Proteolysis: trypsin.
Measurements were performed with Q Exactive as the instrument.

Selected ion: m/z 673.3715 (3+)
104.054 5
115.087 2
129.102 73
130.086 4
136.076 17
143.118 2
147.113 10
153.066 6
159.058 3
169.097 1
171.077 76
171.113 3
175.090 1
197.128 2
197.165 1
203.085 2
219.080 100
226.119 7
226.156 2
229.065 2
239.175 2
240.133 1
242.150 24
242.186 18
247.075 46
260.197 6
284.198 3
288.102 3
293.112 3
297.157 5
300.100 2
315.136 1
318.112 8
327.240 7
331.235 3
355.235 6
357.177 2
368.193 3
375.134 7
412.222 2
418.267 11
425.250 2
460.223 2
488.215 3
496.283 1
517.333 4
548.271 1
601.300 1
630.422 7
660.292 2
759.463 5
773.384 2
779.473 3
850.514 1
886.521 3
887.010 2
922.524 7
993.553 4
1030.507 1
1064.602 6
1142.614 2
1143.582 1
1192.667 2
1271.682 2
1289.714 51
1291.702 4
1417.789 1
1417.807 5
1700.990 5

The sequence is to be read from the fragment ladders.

With a charge of 3+, the precursor at m/z 673.3715 amounts to 2017.093 Da as a neutral molecule.

y series, read from the C-terminus, starting from water plus a proton (19.018):
y1 147.113: +128.095 = K
y2 260.197: +113.084 = L/I
y3 331.235: +71.038 = A
y4 418.267: +87.032 = S
y5 517.333: +99.066 = V
y6 630.422: +113.089 = L/I
y7 759.463: +129.041 = E
y8 922.524: +163.061 = Y
y9 993.553: +71.029 = A
y10 1064.602: +71.049 = A
y11 1192.667: +128.065 = Q
y12 1289.714: +97.047 = P
y13 1417.807: +128.093 = K
y ion 1700.990: +283.183 = a stretch that the mass alone does not identify
Going from the last y ion to the whole peptide (MH+): 317.11 = a gap that could be M + W

b series, N-terminal residue first, counted from a proton (1.007):
b2 247.075: +246.068 = a gap that could be D + M
b3 318.112: +71.037 = A
b4 375.134: +57.022 = G
b5 488.215: +113.081 = L/I
b6 601.300: +113.085 = L/I

Combined: <gap 246.068>AGLLKPQAAYELVSALK. These steps give only the mass of each gap. L = Leu or Ile.

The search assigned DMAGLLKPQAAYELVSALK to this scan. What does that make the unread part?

Gap 246.068 -> DM (246.067)
The peptide's calculated mass is 2017.092 Da.

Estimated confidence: 0.99
Peaks accounted for: y1 (147.113), y2 (260.197), y3 (331.235), y4 (418.267), y5 (517.333), y6 (630.422), y7 (759.463), y8 (922.524), y9 (993.553), y10 (1064.602), y11 (1192.667), y12 (1289.714), y13 (1417.807), y16 (1700.990), y17++ (886.521), b2 (247.075), b3 (318.112), b4 (375.134), b5 (488.215), b6 (601.300), y1-H2O (129.102), y1-NH3 (130.086), y2-H2O (242.186), b2-H2O (229.065), b3-H2O (300.100), a2 (219.080), a5 (460.223), int. GL-CO (143.118), int. GL (171.113), int. MA-CO (175.090), int. MA (203.085), int. PQ (226.119), int. KP (226.156), int. AGL (242.150), int. GLL (284.198), int. YE (293.112), int. PQA (297.157), int. AGLL (355.235), int. PQAA (368.193), int. KPQA (425.250), imm M (104.054), imm Y (136.076)